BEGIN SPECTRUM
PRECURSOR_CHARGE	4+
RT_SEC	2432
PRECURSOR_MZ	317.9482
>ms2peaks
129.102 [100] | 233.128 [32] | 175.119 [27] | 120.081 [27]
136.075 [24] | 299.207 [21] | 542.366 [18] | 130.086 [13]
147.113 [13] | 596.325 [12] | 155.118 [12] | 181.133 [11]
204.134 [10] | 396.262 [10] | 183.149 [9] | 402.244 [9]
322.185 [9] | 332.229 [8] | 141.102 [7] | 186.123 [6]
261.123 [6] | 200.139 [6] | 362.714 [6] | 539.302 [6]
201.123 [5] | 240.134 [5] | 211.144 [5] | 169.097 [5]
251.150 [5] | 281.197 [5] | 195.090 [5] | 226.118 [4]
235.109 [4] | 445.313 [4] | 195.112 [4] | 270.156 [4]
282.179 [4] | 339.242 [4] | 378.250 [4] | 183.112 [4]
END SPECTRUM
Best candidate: KVAPAPYPLKGK
Est. probability: 99%
Elemental formula: C61H101N15O14
Intensity explained: 55%
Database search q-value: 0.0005
Order taken from the database: K1-A3, A5-Y7
Marked peaks: 147.113: y1; 204.134: y2; 332.229: y3; 445.313: y4; 542.366: y5; 299.207: b3; 396.262: b4; 129.102: y1-H2O; 130.086: y1-NH3; 186.123: y2-H2O; 211.144: b2-NH3; 281.197: b3-H2O; 282.179: b3-NH3; 141.102: b3-H2O(2+); 378.250: b4-H2O; 240.134: int(APA); 339.242: int(PLK); 136.075: Imm-Y

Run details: The proteins were cleaved with trypsin. These are HCD spectra acquired on Q Exactive.